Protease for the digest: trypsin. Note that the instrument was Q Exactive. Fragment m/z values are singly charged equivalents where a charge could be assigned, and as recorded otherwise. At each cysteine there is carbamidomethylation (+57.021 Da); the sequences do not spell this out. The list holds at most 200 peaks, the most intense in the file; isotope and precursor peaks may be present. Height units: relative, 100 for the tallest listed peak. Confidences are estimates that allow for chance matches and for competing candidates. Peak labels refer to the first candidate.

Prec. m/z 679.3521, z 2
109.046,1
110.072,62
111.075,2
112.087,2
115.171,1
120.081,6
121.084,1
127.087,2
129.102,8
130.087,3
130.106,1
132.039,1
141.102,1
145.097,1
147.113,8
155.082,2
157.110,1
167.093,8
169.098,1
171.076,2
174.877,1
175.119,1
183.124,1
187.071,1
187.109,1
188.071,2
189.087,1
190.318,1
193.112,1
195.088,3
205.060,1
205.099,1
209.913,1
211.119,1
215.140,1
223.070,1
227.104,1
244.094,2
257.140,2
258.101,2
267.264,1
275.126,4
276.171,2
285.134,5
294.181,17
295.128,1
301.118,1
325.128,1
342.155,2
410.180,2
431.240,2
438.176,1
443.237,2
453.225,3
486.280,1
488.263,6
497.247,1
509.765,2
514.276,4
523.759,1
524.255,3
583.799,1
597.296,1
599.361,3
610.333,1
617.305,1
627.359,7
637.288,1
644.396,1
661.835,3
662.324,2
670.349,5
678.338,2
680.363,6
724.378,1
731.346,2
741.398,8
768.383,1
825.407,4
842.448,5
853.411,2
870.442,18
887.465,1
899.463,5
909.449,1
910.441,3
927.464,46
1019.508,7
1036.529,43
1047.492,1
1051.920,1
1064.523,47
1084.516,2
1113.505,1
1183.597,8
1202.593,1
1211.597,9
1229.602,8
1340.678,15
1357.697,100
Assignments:
y1	147.113
y2	294.181
y3	431.240
y4	488.263
y5	617.305
y6	731.346
b4	443.237
b5	514.276
b6	627.359
b7	741.398
b8	870.442
b9	927.464
b10	1064.523
b11	1211.597
y1-H2O	129.102
y1-NH3	130.087
y2-H2O	276.171
b2-NH3	211.119
b5-NH3	497.247
b6-NH3	610.333
b7-NH3	724.378
b8-NH3	853.411
b9-H2O	909.449
b9-NH3	910.441
b10-NH3	1047.492
b10-H2O++	523.759
b10-NH3++	524.255
b11-H2O++	597.296
a5	486.280
a6	599.361
a8	842.448
a10	1036.529
a11	1183.597
parent-H2O++	670.349
parent	1357.697
int. GH-CO	167.093
int. EG	187.071
int. GH	195.088
int. NE	244.094
int. HF-CO	257.140
int. HF	285.134
int. GHF	342.155
int. NEGH	438.176
immonium H	110.072
immonium R-NH3	112.087
immonium F	120.081
immonium H 13C	111.075
immonium F 13C	121.084
y1-H2O 13C	130.106
Interpretation: RANTAINEGHFK
Conf.: secure, 99%
Close rivals: none
Chemical formula: C58H92N20O18
Precursor mass error: -0.1 ppm
Explained intensity: 83%
Cleavages seen: 8 of 11
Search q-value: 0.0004
Observed mass: 1356.690 Da